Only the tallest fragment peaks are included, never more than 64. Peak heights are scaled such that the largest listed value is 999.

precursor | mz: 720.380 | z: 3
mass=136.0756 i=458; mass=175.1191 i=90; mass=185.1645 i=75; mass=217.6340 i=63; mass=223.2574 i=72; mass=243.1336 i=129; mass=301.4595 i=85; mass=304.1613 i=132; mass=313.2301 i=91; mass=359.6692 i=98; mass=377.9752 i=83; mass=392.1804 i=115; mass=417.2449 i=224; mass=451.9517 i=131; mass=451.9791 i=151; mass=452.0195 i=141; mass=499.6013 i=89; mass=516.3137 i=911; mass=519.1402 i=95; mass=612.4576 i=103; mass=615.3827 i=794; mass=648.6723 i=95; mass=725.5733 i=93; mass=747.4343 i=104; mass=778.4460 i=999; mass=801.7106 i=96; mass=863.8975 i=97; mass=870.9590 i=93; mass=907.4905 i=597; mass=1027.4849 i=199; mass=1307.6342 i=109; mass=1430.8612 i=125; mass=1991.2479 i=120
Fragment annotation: 136.0756 imm. Y; 175.1191 y1; 243.1336 internal LE; 304.1613 y2; 392.1804 internal YDI; 417.2449 y3; 516.3137 y4; 615.3827 y5; 778.4460 y6; 907.4905 y7
Peptide: YLTQLEYDILEYVVIER (90%)
Explained intensity: 65% | Observed mass: 2158.118 Da

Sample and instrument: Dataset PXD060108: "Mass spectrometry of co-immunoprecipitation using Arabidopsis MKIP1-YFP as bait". The biological source of the sample is Arabidopsis thaliana. Sample conditions: strain: Col-0; extract: anti-YFP co-immunoprecipitate. Proteins were subjected to digestion with trypsin. Mass spectrometer: Q Exactive. Peaks come from MaxQuant's processed lists, in which most multiply charged fragments are given as 1+.